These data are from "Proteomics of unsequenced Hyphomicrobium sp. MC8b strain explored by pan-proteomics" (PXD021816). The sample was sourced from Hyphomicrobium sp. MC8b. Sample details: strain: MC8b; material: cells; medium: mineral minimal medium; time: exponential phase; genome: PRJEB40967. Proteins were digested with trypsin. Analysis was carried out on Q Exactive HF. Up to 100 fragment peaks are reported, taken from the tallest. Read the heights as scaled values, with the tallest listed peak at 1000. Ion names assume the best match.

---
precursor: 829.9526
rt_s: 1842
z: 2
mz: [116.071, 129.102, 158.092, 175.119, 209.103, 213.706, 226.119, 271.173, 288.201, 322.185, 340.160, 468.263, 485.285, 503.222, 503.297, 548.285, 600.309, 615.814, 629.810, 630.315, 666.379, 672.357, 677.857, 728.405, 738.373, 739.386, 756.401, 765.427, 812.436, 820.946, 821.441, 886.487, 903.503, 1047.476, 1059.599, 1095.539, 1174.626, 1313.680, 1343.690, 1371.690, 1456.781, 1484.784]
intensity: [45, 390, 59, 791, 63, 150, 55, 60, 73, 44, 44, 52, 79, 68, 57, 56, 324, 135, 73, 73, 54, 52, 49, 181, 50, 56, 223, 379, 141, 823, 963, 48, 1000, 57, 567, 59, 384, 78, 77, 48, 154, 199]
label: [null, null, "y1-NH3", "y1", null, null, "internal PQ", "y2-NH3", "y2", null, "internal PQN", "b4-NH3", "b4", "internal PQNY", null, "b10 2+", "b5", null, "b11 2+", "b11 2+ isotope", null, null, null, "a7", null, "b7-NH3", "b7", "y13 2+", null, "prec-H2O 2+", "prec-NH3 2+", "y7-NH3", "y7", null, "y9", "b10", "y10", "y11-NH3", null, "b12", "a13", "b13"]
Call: EAKRDGVPQNYILR - confident
Molecular formula: C72H119N23O22
Calculated mass: 1657.8900 Da
Bond coverage: 8 of 13
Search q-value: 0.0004
Stretches of unproven order: A2-R4, G6-V7, P8-N10